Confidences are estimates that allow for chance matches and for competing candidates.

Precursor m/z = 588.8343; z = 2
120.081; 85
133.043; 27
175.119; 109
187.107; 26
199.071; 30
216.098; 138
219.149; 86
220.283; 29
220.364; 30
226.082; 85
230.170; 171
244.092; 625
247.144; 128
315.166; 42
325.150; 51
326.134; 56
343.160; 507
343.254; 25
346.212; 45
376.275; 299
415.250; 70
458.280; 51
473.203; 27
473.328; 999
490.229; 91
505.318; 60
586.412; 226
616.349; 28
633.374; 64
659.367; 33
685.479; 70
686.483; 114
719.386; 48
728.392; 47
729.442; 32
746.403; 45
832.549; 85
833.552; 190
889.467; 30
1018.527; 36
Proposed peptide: (+229.16)-LDSLAC(+57.02)LR
Est. probability: 90%
PTMs: a TMT 6/10/11-plex tag on the N-terminus and carbamidomethylation on C6
Elemental formula: C47[13C]4H90N13[15N]O15S
Error: +0.4 ppm
Matched intensity: 9%
Cleavages seen: 4 of 7
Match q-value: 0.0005
Protein's organism: Oceanidesulfovibrio marinus
Neutral mass: 1175.654 Da
Residues the ladder does not order: S3-C6
Explained peaks:
  133.043 imm C(cam)
  175.119 y1
  230.170 whole tag
  343.254 b1
  458.280 b2
  719.386 y6
  889.467 b6

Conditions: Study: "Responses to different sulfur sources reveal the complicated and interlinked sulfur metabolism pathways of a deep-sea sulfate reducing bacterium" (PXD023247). The sample under study is from Oceanidesulfovibrio marinus. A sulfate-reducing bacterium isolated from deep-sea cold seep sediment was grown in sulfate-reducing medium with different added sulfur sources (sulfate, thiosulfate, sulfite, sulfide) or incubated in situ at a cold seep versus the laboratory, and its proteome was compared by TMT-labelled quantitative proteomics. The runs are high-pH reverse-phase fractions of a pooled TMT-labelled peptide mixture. Sample conditions: run type: fraction series; strain: CS1; material: cells. The enzyme used for digestion was trypsin. How were the spectra acquired? On Q Exactive Plus, using HCD.